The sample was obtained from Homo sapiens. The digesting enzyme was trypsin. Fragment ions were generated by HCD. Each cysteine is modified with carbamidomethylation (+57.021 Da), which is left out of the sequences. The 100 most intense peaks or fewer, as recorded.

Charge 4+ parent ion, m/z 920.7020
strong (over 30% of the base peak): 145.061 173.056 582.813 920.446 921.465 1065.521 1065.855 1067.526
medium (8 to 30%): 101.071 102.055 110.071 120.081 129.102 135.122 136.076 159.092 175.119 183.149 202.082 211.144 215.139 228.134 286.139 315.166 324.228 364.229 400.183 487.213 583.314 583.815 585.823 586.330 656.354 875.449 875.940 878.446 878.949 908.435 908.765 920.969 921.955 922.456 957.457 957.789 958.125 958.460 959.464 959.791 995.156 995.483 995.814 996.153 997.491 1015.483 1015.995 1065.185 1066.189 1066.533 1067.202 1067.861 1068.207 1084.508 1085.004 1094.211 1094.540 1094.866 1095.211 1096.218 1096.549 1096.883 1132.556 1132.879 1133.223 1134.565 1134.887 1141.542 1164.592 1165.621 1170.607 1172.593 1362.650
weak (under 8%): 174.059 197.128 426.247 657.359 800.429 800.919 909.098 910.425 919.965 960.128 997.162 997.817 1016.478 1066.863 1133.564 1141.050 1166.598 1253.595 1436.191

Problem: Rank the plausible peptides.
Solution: (carb)-ELNSPILFAFSHLESSDGEAGRDPPAKDVMPGPR
Estimated probability: 99%

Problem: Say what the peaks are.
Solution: y1 at 175.12, y4 at 426.25, y6 at 656.35, y11 2+ at 582.81, y17 2+ at 875.45, y21 2+ at 1084.51, y22 2+ at 1141.05, y27 3+ at 957.46, y28 3+ at 995.16, y30 3+ at 1065.19, y31 3+ at 1094.21, b1 at 173.06, b2 at 286.14, b3 at 400.18, b4 at 487.21, b16 2+ at 908.44, a1 at 145.06, PI-CO internal at 183.15, NS internal at 202.08, PI internal at 211.14, LN internal at 228.13, LNS internal at 315.17, PIL internal at 324.23, imm E at 102.06, imm H at 110.07, imm F at 120.08, b1 isotope at 174.06, y11 2+ isotope at 583.31, y11 2+ 2nd isotope at 583.82, y6 isotope at 657.36, y27 3+ isotope at 957.79, y27 3+ 2nd isotope at 958.13, y27 3+ 3rd isotope at 958.46, y28 3+ isotope at 995.48, y28 3+ 2nd isotope at 995.81, y28 3+ 3rd isotope at 996.15, y30 3+ isotope at 1065.52, y30 3+ 2nd isotope at 1065.86, y30 3+ 3rd isotope at 1066.19, y21 2+ isotope at 1085.00, y31 3+ isotope at 1094.54, y31 3+ 2nd isotope at 1094.87, y22 2+ isotope at 1141.54

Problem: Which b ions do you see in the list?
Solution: b1, b2, b3, b4 and b16.

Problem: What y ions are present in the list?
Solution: y1, y4, y6, y11, y17, y21, y22, y27, y28, y30 and y31.